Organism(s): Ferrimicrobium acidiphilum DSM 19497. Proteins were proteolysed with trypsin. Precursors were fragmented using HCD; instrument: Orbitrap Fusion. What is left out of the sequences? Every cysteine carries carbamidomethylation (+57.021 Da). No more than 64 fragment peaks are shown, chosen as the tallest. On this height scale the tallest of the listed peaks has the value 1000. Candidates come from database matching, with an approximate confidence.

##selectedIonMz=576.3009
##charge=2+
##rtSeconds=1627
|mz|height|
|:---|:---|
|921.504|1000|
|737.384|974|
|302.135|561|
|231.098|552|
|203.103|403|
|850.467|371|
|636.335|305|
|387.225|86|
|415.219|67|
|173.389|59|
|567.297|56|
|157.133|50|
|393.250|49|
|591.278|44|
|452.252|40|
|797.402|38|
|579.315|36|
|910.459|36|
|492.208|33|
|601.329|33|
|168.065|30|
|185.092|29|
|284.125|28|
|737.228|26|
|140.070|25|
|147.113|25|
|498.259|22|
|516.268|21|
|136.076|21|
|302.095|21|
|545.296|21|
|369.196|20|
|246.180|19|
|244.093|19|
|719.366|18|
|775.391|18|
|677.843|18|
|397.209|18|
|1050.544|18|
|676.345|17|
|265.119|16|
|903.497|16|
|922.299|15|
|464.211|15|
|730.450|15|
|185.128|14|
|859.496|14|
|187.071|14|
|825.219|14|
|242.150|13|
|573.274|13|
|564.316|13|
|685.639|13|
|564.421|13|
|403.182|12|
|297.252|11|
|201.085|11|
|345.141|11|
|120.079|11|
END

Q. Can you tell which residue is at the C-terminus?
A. Residue: lysine (K).

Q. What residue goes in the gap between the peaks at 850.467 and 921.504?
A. The spacing of 71.037 matches alanine (A), whose residue mass is 71.037.

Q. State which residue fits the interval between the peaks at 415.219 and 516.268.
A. The two peaks differ by 101.049; this matches threonine (T), residue mass 101.048.

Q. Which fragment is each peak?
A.
ion	m/z
y1	147.113
y2	246.180
y3	393.250
y5	579.315
y6	636.335
y7	737.384
y7^2	369.196
y8	850.467
y9	921.504
y10	1050.544
b2	231.098
b3	302.135
b4	415.219
b5	516.268
y7-18	719.366
y9-18	903.497
y9-18^2	452.252
b3-18	284.125
b4-18	397.209
b5-18	498.259
a2	203.103
a4	387.225
parent-18^2	567.297
internal AI-28	157.133
internal AI	185.128
internal GE	187.071
internal EA	201.085
internal GGE	244.093
internal TGGE	345.141
imm F	120.079

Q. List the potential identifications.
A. TEAITGGEFVK (confidence 99%)

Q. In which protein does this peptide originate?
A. L-cysteine:1D-myo-inositol 2-amino-2-deoxy-alpha-D-glucopyranoside ligase (mshC, A0A0D8FY50), residues 242 to 252.